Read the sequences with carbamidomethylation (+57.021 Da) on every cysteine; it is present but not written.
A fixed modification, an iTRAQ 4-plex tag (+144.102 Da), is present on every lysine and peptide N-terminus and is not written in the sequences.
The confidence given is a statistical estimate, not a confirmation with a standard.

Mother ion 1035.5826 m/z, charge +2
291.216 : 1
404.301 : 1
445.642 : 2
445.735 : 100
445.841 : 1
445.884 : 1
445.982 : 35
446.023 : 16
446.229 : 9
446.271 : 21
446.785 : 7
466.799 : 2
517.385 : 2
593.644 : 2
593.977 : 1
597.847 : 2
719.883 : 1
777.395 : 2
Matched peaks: 291.216 y1 +K; 404.301 y2 +L; 517.385 y3 +I; 597.847 b6++; 719.883 b8++ +ED; 777.395 b9++ +D
Proposed peptide: KKQDFDEDDILK
Certainty: 90%
Modifications: only the fixed ones; Monoisotopic mass: 2069.1492 Da; Error: +0.7 ppm; Share of listed intensity explained: 5%; Bonds covered: 5 of 11; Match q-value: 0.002; Protein: Eukaryotic translation initiation factor 5B (EIF5B, O60841); Species: Homo sapiens; Neutral mass: 2069.151 Da

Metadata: The origin of the sample is Homo sapiens. Recorded for this sample: strain: HCT116; material: cells; health: colorectal cancer; itraq mix: metastatic clone (116, 117) vs non-metastatic parent clone (114, 115). Protein digestion was performed with trypsin. Measured on LTQ Orbitrap Velos.